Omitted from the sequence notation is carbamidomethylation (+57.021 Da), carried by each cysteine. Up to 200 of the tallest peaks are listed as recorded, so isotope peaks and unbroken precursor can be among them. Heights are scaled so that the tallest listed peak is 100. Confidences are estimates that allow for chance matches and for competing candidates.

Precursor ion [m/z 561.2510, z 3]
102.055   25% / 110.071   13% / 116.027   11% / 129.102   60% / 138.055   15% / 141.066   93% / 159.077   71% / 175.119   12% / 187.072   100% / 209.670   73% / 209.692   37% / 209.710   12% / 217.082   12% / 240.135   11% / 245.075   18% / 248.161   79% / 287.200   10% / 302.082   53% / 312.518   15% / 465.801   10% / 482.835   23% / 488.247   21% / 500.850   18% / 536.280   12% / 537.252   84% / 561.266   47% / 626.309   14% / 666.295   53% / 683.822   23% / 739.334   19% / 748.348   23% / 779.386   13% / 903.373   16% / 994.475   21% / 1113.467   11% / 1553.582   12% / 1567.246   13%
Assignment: ADEDEKTNLESSDTK
Confidence: firm, 99%
Mods: none | Formula: C66H108N18O33 | Error: -0.9 ppm | Explained intensity: 55% | Residues whose order the peaks leave open: A1-D2, E5-K6, T7-N8, S11-D13, T14-K15
Peaks accounted for:
102.055 → imm(E)
129.102 → y1-H2O
159.077 → a2
187.072 → b2
217.082 → ES internal
245.075 → DE internal
248.161 → y2
537.252 → y5
626.309 → y11++
666.295 → y6
683.822 → y12++
739.334 → y13-H2O++
748.348 → y13++
779.386 → y7
903.373 → b8
994.475 → y9

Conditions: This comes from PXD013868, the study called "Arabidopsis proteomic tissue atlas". This one is from Arabidopsis thaliana. Experimental condition: strain: Columbia-0; genotype: wild type. Protease: trypsin. Tandem mass spectra were obtained on Q Exactive HF by means of HCD fragmentation.